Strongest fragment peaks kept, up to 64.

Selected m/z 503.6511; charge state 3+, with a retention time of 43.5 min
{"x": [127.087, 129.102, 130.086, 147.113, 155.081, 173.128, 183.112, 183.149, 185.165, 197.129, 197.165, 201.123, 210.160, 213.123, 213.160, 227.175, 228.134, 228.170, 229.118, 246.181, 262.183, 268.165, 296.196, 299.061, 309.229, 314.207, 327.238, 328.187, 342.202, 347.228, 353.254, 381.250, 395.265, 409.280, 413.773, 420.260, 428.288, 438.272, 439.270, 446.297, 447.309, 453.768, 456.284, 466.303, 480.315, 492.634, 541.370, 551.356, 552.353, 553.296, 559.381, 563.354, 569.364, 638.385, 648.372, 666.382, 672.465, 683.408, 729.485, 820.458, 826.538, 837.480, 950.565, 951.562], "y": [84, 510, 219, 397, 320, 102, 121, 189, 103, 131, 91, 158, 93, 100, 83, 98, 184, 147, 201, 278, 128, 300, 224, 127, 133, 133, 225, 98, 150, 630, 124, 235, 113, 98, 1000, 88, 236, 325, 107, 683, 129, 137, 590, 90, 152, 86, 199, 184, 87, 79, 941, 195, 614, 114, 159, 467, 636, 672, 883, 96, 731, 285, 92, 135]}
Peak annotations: 127.087 [internal-PG-CO], 129.102 [y1-H2O], 130.086 [y1-NH3], 147.113 [y1], 155.081 [internal-PG], 173.128 [internal-VT-CO], 183.112 [internal-VT-H2O], 185.165 [internal-LV-CO], 201.123 [internal-VT], 210.160 [b2-H2O], 213.160 [internal-LV], 227.175 [internal-LL], 228.134 [internal-IN], 228.170 [b2], 229.118 [internal-VE], 246.181 [y2], 268.165 [internal-PGL], 296.196 [internal-LVT-H2O], 309.229 [b3-H2O], 314.207 [internal-LVT], 327.238 [b3], 328.187 [internal-VVE], 342.202 [internal-VEI], 347.228 [y3], 381.250 [internal-PGLL], 413.773 [y8++], 428.288 [y4-H2O], 438.272 [b4-H2O], 446.297 [y4], 456.284 [b4], 480.315 [internal-PGLLV], 541.370 [y5-H2O], 551.356 [b5-H2O], 559.381 [y5], 569.364 [b5], 666.382 [b6-NH3], 672.465 [y6], 683.408 [b6], 729.485 [y7], 820.458 [b8-NH3], 826.538 [y8], 837.480 [b8], 950.565 [b9]
Sequences that fit: {"KVVEINPGLLVTVK": "near certain"}
Mods: none; Bond coverage: 12 of 13; Protein: Peroxisomal sarcosine oxidase (PIPOX, Q9P0Z9); Position in protein: 174-187; Species: Homo sapiens; Precursor neutral mass: 1507.931 Da

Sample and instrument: Sample origin: Homo sapiens. Fragmentation method: HCD.